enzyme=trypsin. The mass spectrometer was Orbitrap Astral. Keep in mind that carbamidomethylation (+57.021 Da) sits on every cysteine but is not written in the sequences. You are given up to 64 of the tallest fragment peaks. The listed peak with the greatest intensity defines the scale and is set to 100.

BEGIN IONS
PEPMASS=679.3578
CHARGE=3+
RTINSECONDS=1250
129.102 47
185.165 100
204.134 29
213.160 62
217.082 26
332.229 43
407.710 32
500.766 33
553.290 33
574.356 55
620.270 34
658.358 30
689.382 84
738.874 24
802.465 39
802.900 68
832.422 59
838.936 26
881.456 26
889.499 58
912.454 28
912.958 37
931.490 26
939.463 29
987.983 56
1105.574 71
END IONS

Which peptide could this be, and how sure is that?
LVM[+15.9949]KDGTAVSESLDELKGK
Estimated confidence: 99%

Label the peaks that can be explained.
y2: 204.13
y3: 332.23
y5: 574.36
y6: 689.38
y7: 802.47
y8: 889.50
y10: 1105.57
y10++: 553.29
y16++: 838.94
y17++: 912.45
b2: 213.16
b8: 832.42
b9: 931.49
y1-H2O: 129.10
b8-H2O++: 407.71
a2: 185.17
int(SE): 217.08
y17++ iso1: 912.96

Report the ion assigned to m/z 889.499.
m/z 889.499 is y8: the last 8 residues (SLDELKGK), charge 1+.

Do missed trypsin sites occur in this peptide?
2; cleavage was missed after K4 and K17.